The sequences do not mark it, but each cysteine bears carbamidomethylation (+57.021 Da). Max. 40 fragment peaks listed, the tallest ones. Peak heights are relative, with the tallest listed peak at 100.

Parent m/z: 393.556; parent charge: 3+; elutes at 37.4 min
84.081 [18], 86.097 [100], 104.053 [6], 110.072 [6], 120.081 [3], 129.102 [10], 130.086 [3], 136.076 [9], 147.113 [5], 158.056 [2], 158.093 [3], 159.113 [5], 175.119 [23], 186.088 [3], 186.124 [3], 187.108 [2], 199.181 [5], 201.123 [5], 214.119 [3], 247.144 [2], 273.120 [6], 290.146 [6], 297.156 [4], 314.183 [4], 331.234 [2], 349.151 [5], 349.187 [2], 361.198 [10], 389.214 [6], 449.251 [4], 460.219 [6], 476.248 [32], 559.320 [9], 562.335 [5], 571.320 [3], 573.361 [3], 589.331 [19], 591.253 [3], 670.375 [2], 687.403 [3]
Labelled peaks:
175.119: y1 +R
290.146: y2 +D
389.214: y3 +V
476.248: y4 +S
589.331: y5 +L
186.124: b2 +KG
314.183: b3 +Q
158.093: y1-17
273.120: y2-17
571.320: y5-18
297.156: b3-17
460.219: b4-17
159.113: internal-SV-28
186.088: internal-GQ
187.108: internal-SV
201.123: internal-LS
349.151: internal-GQY
84.081: immonium K-17
86.097: immonium L/I
136.076: immonium Y
Assignment: KGQYILSVDR
Estimated probability: 99%
Other possibilities: n/a
Modifications: none
Formula: C52H87N15O16
Theoretical neutral mass: 1177.6455 Da
Cleavages seen: 7 of 9
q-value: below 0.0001
Precursor neutral mass: 1177.646 Da
Order taken from the database: K1-G2, Y4-I5

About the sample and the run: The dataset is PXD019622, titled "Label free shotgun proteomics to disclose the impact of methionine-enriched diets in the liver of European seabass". Organism: Dicentrarchus labrax. Recorded for this sample: material: liver; time: 85 days of feeding. Enzyme: trypsin. What were the spectra measured on? Q Exactive.